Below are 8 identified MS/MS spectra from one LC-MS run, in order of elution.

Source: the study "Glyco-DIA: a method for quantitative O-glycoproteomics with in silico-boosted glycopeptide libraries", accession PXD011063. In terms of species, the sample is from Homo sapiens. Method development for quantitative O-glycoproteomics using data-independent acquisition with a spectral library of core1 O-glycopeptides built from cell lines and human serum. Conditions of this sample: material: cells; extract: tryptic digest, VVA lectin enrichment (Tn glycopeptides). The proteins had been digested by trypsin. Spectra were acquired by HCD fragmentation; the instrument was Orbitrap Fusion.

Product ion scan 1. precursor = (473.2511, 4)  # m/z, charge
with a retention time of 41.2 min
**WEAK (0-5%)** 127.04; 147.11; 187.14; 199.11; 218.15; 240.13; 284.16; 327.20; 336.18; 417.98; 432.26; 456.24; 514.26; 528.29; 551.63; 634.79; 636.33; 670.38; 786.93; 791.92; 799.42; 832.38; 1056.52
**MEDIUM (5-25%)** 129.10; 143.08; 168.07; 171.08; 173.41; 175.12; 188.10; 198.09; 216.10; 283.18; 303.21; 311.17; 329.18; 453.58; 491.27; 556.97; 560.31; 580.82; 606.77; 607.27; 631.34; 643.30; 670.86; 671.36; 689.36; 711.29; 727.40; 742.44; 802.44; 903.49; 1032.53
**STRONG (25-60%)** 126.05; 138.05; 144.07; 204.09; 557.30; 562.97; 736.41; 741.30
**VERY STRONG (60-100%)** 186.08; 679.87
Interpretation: NTLPTKETIEQEKR with O-linked sugar of composition HexNAc1 (+203.079 Da); the site is not settled
How sure: probable, 90%
Could also be: none
Neutral mass: 1888.975 Da
Explained peaks: 175.12 (y1), 303.21 (y2), 432.26 (y3), 560.31 (y4), 689.36 (y5), 802.44 (y6), 903.49 (y7), 1032.53 (y8), 580.82 (y9^2), 631.34 (y10^2), 679.87 (y11^2), 453.58 (y11^3), 736.41 (y12^2), 491.27 (y12^3), 786.93 (y13^2), 216.10 (b2), 329.18 (b3), 336.18 (y5-18^2), 670.86 (y11-18^2), 727.40 (y12-18^2), 198.09 (b2-18), 311.17 (b3-18), 188.10 (a2), 138.05 (HexNAc fragment), 144.07 (HexNAc fragment), 168.07 (HexNAc-2H2O), 186.08 (HexNAc-H2O), 204.09 (HexNAc), 562.97 (Y0^3), 199.11 (int(PT)), 327.20 (int(PTK)), 456.24 (int(PTKE)), 670.38 (int(PTKETI)), 671.36 (y11-18^2 13C)

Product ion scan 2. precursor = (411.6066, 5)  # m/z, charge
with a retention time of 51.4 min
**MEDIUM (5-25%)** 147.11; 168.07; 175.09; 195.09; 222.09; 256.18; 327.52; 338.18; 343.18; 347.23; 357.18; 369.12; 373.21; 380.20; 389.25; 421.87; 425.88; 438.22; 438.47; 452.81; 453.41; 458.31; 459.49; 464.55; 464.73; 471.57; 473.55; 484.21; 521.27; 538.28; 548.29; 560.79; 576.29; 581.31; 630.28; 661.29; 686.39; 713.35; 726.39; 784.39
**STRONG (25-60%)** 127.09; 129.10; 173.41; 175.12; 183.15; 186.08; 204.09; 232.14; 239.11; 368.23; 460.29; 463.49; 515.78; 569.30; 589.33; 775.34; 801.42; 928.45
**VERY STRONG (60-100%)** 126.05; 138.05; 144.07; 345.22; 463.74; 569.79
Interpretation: THVTHHPISDHEATLR + O-linked sugar of composition HexNAc1 (+203.079 Da) (site open)
How sure: probable, 90%
Could also be: none
Neutral mass: 2052.997 Da
Explained peaks: 175.12 (y1), 389.25 (y3), 460.29 (y4), 589.33 (y5), 726.39 (y6), 928.45 (y8), 464.73 (y8^2), 521.27 (y9^2), 569.79 (y10^2), 380.20 (y10^3), 425.88 (y11^3), 471.57 (y12^3), 538.28 (y14^3), 239.11 (b2), 338.18 (b3), 576.29 (b5), 713.35 (b6), 357.18 (b6^2), 464.55 (b12^3), 560.79 (y10-18^2), 548.29 (a5), 138.05 (HexNAc fragment), 144.07 (HexNAc fragment), 168.07 (HexNAc-2H2O), 186.08 (HexNAc-H2O), 204.09 (HexNAc), 463.49 (Y0^4), 463.74 (Y0^4 13C)

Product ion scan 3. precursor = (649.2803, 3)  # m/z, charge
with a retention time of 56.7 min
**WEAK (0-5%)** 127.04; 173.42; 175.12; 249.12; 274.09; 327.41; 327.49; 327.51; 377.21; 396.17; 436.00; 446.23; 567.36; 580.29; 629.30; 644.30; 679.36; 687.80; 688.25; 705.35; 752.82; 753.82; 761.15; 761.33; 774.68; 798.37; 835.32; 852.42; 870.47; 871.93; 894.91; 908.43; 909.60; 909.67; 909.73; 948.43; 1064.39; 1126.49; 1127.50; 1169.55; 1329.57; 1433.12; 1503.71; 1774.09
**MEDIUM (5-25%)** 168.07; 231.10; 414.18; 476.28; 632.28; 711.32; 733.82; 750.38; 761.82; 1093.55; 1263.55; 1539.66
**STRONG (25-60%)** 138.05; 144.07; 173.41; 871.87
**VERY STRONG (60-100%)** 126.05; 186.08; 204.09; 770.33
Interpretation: FEHC(+57.02)NFNDVTTR with O-linked sugar of composition HexNAc2 (+406.159 Da) (unlocalised)
How sure: probable, 90%
Could also be: none
Neutral mass: 1944.819 Da
Explained peaks: 175.12 (y1), 377.21 (y3), 476.28 (y4), 705.35 (y6), 852.42 (y7), 1126.49 (y9), 1263.55 (y10), 632.28 (y10^2), 414.18 (b3), 688.25 (b5), 835.32 (b6), 1064.39 (b8), 687.80 (y11-18^2), 396.17 (b3-18), 249.12 (a2), 138.05 (HexNAc fragment), 144.07 (HexNAc fragment), 168.07 (HexNAc-2H2O), 186.08 (HexNAc-H2O), 204.09 (HexNAc), 770.33 (Y0^2), 871.87 (Y1^2), 1539.66 (Y0), 1127.50 (y9 13C)

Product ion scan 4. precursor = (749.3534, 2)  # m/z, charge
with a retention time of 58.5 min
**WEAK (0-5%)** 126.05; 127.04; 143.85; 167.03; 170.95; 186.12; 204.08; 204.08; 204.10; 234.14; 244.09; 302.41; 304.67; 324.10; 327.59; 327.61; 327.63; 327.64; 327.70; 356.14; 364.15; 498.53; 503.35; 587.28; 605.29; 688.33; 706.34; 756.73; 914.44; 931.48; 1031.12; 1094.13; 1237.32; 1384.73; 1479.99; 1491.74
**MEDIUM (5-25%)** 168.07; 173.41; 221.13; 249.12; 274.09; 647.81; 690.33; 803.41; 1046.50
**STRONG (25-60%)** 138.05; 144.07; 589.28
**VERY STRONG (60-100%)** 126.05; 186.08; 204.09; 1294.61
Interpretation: TFDQLTPEESK and O-linked sugar of composition HexNAc1 (+203.079 Da), position not fixed by the fragments
How sure: probable, 90%
Could also be: none
Neutral mass: 1496.692 Da
Explained peaks: 234.14 (y2), 589.28 (y5), 690.33 (y6), 803.41 (y7), 931.48 (y8), 1046.50 (y9), 249.12 (b2), 364.15 (b3), 605.29 (b5), 706.34 (b6), 914.44 (y8-17), 587.28 (b5-18), 688.33 (b6-18), 221.13 (a2), 138.05 (HexNAc fragment), 144.07 (HexNAc fragment), 168.07 (HexNAc-2H2O), 186.08 (HexNAc-H2O), 204.09 (HexNAc), 647.81 (Y0^2), 1294.61 (Y0), 244.09 (int(DQ)), 356.14 (int(PEE))

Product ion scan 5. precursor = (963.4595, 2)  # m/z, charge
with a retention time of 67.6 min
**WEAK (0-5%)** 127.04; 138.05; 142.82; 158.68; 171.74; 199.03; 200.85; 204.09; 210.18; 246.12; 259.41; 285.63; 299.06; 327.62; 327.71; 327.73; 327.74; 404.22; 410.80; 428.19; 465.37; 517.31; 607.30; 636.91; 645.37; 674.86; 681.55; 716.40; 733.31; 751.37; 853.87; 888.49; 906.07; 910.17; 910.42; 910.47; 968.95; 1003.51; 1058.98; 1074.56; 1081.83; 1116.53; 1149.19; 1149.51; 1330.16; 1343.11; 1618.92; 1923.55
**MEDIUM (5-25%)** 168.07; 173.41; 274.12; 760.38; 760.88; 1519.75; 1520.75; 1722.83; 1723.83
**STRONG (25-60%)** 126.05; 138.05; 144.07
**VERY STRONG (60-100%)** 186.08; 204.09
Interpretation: SWTAADTAAQITQR, carrying O-linked sugar of composition HexNAc2 (+406.159 Da) at an undetermined site
How sure: probable, 90%
Could also be: none
Neutral mass: 1924.904 Da
Explained peaks: 404.22 (y3), 517.31 (y4), 645.37 (y5), 716.40 (y6), 888.49 (y8), 1003.51 (y9), 1074.56 (y10), 274.12 (b2), 733.31 (b7), 1116.53 (b11), 428.19 (b4-18), 246.12 (a2), 138.05 (HexNAc fragment), 144.07 (HexNAc fragment), 168.07 (HexNAc-2H2O), 186.08 (HexNAc-H2O), 204.09 (HexNAc), 760.38 (Y0^2), 1519.75 (Y0), 1722.83 (Y1), 760.88 (Y0^2 13C), 1520.75 (Y0 13C), 1723.83 (Y1 13C)

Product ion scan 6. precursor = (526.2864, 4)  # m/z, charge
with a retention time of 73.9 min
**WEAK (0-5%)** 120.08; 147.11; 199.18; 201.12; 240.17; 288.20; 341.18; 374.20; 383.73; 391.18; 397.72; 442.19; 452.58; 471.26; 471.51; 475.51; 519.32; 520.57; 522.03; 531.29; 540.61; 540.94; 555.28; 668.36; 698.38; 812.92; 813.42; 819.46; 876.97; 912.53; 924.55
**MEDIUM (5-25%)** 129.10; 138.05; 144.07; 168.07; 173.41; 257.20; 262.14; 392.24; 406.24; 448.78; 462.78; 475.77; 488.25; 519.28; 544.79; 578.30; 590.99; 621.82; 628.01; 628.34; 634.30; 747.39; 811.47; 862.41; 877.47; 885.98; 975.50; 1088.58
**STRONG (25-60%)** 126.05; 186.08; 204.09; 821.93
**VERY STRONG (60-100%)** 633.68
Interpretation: KKPT(+203.08)ENIIIDLDKEDK
How sure: probable, 90%
Could also be: none
Precursor mass error: +0.5 ppm
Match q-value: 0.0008
Neutral mass: 2101.116 Da
Explained peaks: 147.11 (y1), 262.14 (y2), 391.18 (y3), 519.28 (y4), 634.30 (y5), 747.39 (y6), 374.20 (y6^2), 862.41 (y7), 975.50 (y8), 488.25 (y8^2), 1088.58 (y9), 544.79 (y9^2), 821.93 (y14^2), 885.98 (y15^2), 590.99 (y15^3), 257.20 (b2), 129.10 (b2^2), 698.38 (b6), 811.47 (b7), 406.24 (b7^2), 924.55 (b8), 462.78 (b8^2), 519.32 (b9^2), 819.46 (b14^2), 876.97 (b15^2), 812.92 (y14-18^2), 877.47 (y15-17^2), 240.17 (b2-17), 341.18 (b6-17^2), 397.72 (b7-17^2), 138.05 (HexNAc fragment), 144.07 (HexNAc fragment), 168.07 (HexNAc-2H2O), 186.08 (HexNAc-H2O), 204.09 (HexNAc), 475.51 (Y0^4), 633.68 (Y0^3), 442.19 (int(PTEN)), 555.28 (int(PTENI)), 668.36 (int(PTENII)), 475.77 (Y0^4 13C), 813.42 (y14-18^2 13C)

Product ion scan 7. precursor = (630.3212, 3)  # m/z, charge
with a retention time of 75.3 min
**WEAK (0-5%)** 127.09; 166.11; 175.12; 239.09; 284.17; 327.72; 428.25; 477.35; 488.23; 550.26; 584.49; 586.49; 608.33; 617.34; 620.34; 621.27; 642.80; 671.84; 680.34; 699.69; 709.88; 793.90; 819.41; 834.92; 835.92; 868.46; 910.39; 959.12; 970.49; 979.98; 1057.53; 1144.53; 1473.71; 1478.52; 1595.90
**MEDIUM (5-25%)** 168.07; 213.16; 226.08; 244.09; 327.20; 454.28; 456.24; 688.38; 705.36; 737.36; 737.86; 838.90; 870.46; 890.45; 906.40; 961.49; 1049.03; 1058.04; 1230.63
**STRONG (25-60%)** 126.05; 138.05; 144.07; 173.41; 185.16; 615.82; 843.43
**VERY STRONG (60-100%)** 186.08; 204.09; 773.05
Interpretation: VINEPT(+203.08)AAAMAYGLHK
How sure: probable, 90%
Could also be: none
Precursor mass error: +0.9 ppm
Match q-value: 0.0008
Neutral mass: 1887.942 Da
Explained peaks: 284.17 (y2), 454.28 (y4), 617.34 (y5), 688.38 (y6), 819.41 (y7), 890.45 (y8), 961.49 (y9), 1230.63 (y12), 615.82 (y12^2), 680.34 (y13^2), 1473.71 (y14), 737.36 (y14^2), 793.90 (y15^2), 213.16 (b2), 327.20 (b3), 456.24 (b4), 185.16 (a2), 428.25 (a4), 138.05 (HexNAc fragment), 144.07 (HexNAc fragment), 168.07 (HexNAc-2H2O), 186.08 (HexNAc-H2O), 204.09 (HexNAc), 843.43 (Y0^2), 226.08 (int(NE-18)), 244.09 (int(NE)), 737.86 (y14^2 13C)

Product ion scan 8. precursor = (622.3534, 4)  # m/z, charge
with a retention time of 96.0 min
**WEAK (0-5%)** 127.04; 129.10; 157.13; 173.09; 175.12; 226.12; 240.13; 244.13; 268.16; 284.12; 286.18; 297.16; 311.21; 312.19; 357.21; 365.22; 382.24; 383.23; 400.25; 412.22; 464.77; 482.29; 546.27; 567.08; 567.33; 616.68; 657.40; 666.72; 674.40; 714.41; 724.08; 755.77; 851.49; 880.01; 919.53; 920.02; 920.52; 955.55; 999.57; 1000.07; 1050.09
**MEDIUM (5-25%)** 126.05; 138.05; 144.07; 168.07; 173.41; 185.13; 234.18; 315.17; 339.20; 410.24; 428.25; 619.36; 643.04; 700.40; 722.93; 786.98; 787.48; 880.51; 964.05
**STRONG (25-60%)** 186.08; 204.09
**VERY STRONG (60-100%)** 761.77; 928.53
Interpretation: LAT(+203.08)AAPGEKPPAPLQFHLLRR
How sure: probable, 90%
Could also be: none
Precursor mass error: +1.6 ppm
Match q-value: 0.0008
Neutral mass: 2485.384 Da
Explained peaks: 175.12 (y1), 674.40 (y11^2), 722.93 (y12^2), 482.29 (y12^3), 786.98 (y13^2), 851.49 (y14^2), 880.01 (y15^2), 928.53 (y16^2), 619.36 (y16^3), 964.05 (y17^2), 643.04 (y17^3), 999.57 (y18^2), 666.72 (y18^3), 1050.09 (y19^2), 700.40 (y19^3), 724.08 (y20^3), 185.13 (b2), 286.18 (b3), 357.21 (b4), 428.25 (b5), 714.41 (y12-17^2), 919.53 (y16-18^2), 920.02 (y16-17^2), 955.55 (y17-17^2), 268.16 (b3-18), 339.20 (b4-18), 410.24 (b5-18), 157.13 (a2), 400.25 (a5), 138.05 (HexNAc fragment), 144.07 (HexNAc fragment), 168.07 (HexNAc-2H2O), 186.08 (HexNAc-H2O), 204.09 (HexNAc), 761.77 (Y0^3), 173.09 (int(AT)), 226.12 (int(APG)), 240.13 (int(AAP)), 244.13 (int(ATA)), 284.12 (int(PGE)), 297.16 (int(AAPG)), 315.17 (int(GEK)), 412.22 (int(PGEK)), 787.48 (y13^2 13C), 880.51 (y15^2 13C), 920.52 (y16-17^2 13C), 1000.07 (y18^2 13C)